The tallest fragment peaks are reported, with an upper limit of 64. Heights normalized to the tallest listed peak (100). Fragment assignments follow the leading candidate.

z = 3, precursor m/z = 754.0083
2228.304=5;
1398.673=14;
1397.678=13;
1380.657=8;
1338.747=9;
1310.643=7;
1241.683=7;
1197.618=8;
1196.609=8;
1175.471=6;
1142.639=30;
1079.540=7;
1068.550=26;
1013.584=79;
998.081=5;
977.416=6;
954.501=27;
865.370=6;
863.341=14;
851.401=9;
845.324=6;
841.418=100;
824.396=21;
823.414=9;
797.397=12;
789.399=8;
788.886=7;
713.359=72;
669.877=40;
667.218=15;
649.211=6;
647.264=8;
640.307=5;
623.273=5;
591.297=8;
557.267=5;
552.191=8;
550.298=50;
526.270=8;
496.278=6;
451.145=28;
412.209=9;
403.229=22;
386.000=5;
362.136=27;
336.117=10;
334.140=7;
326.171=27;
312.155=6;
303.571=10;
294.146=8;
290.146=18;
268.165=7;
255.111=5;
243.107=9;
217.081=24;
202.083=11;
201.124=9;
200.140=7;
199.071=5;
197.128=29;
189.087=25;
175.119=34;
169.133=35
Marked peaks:
- PV-28 internal, 169.133
- y1, 175.119
- a2, 189.087
- PV internal, 197.128
- b2-18, 199.071
- SN internal, 202.083
- b2, 217.081
- NQ internal, 243.107
- y2, 290.146
- DPV internal, 312.155
- YGD internal, 336.117
- b3-18, 362.136
- y3, 403.229
- y6-18^2, 412.209
- YGDD internal, 451.145
- y4, 550.298
- b5, 552.191
- PVSNQN internal, 640.307
- b6-18, 649.211
- b6, 667.218
- y5, 713.359
- y13-17^2, 788.886
- y13^2, 797.397
- y6-18, 823.414
- y6-17, 824.396
- y6, 841.418
- b8-18, 845.324
- b8, 863.341
- y7, 954.501
- y8, 1068.550
- y9, 1196.609
- y9 M+1, 1197.618
- y10, 1310.643
- y11-17, 1380.657
- y11, 1397.678
- y11 M+1, 1398.673
Rank 1: DTYGDDPVSNQNIQYFLDR
Reliability: 99%
Modified residues: none
Elemental formula: C98H142N26O36
Calculated monoisotopic mass: 2259.0080 Da
Precursor mass error: -2.2 ppm
From protein: Protein-serine/threonine kinase (PDK2, Q29RH8)
Protein's organism: Bos taurus
Likely co-fragmented peptide: GLPVEPVLLSDELK, 2+, precursor 754.93. Ions: b3 268.165, b5 496.278, y5 591.297, y9 1013.584, y12 1338.747

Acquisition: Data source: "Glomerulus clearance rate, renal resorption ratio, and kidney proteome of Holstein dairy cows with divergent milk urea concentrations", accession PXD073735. This one is from Bos taurus. Conditions of this sample: strain: German Holstein; material: kidney cortex and medulla; medium: total mixed ration, 15% crude protein. Enzymatic digestion was performed using trypsin. Instrument: Q Exactive HF.